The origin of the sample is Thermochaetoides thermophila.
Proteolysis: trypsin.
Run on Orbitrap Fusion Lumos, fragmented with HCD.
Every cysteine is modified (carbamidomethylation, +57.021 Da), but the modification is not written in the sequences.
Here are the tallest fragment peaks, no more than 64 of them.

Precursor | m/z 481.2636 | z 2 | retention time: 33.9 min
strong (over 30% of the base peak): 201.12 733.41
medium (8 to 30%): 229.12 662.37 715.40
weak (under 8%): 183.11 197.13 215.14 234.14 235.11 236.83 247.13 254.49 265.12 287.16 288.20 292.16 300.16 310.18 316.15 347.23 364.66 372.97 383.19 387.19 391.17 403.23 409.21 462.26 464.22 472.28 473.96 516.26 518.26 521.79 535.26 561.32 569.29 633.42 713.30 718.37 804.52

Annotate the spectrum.
234.14 y2 +SK
347.23 y3 +L
462.26 y4 +D
561.32 y5 +V
662.37 y6 +T
733.41 y7 +A
229.12 b2 +DI
300.16 b3 +A
715.40 y7-18
383.19 b4-18
201.12 a2
316.15 int(TVD)
387.19 int(ATVD)

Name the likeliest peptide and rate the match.
#1 DIATVDLSK: 99%

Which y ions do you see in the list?
y2, y3, y4, y5, y6 and y7.

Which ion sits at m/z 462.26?
For m/z 462.26, the assignment is y4: the last 4 residues (DLSK), charge 1+.

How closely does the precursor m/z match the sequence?
The calculated m/z comes out at 481.2637, for an error of -0.1 ppm.

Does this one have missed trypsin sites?
Zero missed sites.